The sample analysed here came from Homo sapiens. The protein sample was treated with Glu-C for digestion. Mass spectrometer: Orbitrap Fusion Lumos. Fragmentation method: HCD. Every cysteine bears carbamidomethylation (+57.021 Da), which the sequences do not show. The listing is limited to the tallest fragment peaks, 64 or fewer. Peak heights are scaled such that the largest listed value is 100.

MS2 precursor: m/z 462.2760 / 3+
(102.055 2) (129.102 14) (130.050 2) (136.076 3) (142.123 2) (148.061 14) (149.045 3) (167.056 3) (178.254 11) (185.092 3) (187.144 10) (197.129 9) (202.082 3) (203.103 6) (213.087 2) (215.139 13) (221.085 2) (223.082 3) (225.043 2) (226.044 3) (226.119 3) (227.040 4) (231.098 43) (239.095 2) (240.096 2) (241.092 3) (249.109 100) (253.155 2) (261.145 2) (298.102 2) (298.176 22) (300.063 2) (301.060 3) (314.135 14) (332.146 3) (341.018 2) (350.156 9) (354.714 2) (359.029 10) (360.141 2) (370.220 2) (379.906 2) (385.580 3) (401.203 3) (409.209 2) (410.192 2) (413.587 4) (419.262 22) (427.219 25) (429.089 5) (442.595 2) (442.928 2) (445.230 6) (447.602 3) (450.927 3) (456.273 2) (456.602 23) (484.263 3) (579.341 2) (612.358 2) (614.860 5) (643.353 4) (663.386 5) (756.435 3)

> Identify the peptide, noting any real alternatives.
RAAANKLVRRTE (0.99)

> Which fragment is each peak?
148.061 (y(1)) | 249.109 (y(2)) | 579.341 (y(10)++) | 614.860 (y(11)++) | 370.220 (b(4)) | 484.263 (b(5)) | 612.358 (b(6)) | 130.050 (y(1)-H2O) | 231.098 (y(2)-H2O) | 643.353 (y(5)-NH3) | 756.435 (y(6)-NH3) | 354.714 (b(7)-NH3++) | 456.273 (p-H2O+++) | 456.602 (p-NH3+++) | 102.055 (imm E)

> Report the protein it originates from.
Myosin-10 (MYH10, P35580), residues 1837 to 1848.

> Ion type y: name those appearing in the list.
y1, y2, y10 and y11.